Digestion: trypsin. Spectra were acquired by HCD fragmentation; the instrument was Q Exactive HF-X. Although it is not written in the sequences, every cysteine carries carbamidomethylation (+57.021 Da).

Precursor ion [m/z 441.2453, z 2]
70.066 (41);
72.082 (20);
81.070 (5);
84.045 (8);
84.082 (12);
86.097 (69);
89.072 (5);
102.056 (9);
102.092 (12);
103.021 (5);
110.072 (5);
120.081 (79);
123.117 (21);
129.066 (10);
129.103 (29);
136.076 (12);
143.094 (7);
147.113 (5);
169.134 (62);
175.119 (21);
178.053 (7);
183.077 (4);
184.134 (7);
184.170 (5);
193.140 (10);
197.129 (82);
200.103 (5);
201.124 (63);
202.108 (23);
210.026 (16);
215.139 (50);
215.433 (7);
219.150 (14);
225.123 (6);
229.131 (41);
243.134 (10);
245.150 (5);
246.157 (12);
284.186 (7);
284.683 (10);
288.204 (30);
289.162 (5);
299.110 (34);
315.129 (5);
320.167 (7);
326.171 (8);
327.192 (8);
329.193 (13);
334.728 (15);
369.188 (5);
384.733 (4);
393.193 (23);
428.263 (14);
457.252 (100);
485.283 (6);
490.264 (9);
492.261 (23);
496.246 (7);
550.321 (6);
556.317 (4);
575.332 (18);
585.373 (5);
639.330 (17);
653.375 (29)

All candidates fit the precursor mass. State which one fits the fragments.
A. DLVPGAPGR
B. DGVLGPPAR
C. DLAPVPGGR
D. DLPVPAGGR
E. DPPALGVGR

(D)

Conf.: 98%
Annotation: 70.066: P immonium | 72.082: V immonium | 86.097: L/I immonium | 175.119: y1 | 201.124: a2 | 229.131: y5^2 | 289.162: y3 | 326.171: b3 | 327.192: y7^2 | 457.252: y5 | 556.317: y6 | 653.375: y7